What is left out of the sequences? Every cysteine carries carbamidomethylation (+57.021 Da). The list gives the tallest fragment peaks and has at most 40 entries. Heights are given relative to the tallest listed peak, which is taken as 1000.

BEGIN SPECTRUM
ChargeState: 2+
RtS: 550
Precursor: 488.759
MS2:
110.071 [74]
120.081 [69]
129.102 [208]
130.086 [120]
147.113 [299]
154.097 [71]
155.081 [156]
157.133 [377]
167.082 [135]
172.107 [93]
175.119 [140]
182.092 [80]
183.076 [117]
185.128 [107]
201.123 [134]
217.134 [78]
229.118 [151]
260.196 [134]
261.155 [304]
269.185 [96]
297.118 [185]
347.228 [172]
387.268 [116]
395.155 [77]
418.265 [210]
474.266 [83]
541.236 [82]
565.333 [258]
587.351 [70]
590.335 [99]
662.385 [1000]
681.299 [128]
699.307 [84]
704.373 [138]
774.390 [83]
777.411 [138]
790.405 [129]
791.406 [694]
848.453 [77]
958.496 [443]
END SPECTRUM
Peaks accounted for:
y1: 147.11
y2: 260.20
y3: 347.23
y4: 418.27
y5: 565.33
y6: 662.39
y7: 777.41
y8: 848.45
y1-H2O: 129.10
y1-NH3: 130.09
y4-NH3^2: 201.12
b2-H2O: 182.09
b2-NH3: 183.08
b3-H2O: 297.12
b4-NH3: 395.16
b5-H2O: 541.24
b7-H2O: 699.31
a2: 172.11
Imm-F: 120.08
First choice: QADPFASLK
Reliability: 99%
Elemental formula: C44H69N11O14; Monoisotopic mass: 975.5025 Da; Matched intensity: 49%; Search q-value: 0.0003

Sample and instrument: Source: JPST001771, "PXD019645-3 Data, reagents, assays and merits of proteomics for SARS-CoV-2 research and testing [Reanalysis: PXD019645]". The sample: material: cells. Digestion was done with trypsin. Instrument = Orbitrap Fusion Lumos.